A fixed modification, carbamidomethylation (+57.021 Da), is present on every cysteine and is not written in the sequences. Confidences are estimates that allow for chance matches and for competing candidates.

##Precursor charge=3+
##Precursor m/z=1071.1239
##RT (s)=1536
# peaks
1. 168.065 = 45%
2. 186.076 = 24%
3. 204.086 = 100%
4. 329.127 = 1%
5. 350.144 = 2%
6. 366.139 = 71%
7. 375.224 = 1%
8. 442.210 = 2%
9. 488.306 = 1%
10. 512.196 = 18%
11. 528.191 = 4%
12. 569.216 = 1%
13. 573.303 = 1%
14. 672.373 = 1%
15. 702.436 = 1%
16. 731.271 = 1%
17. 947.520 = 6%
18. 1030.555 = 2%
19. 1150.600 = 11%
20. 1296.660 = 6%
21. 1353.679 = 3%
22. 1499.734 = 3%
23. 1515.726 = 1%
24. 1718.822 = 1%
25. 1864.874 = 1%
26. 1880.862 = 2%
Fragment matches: 204.09 -> oxonium HexNAc; 366.14 -> oxonium HexHexNAc; 168.07 -> oxonium HexNAc-2H2O; 186.08 -> oxonium HexNAc-H2O; 512.20 -> oxonium HexHexNAcFuc; 1150.60 -> Y1; 1296.66 -> Y1+Fuc; 947.52 -> Y0; 528.19 -> oxonium Hex2HexNAc; 1353.68 -> Y2; 1499.73 -> Y2+Fuc; 442.21 -> b4-18; 329.13 -> b3-18; 488.31 -> y4; 375.22 -> y3; 1515.73 -> Y3; 573.30 -> b5; 672.37 -> b6; 702.44 -> y6
Possible sequences:
#1 NMTLLVEK carrying about 2264 Da of N-glycan of unsettled composition	90%

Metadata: Proteins were cut into peptides with trypsin. Fragmentation was carried out by HCD.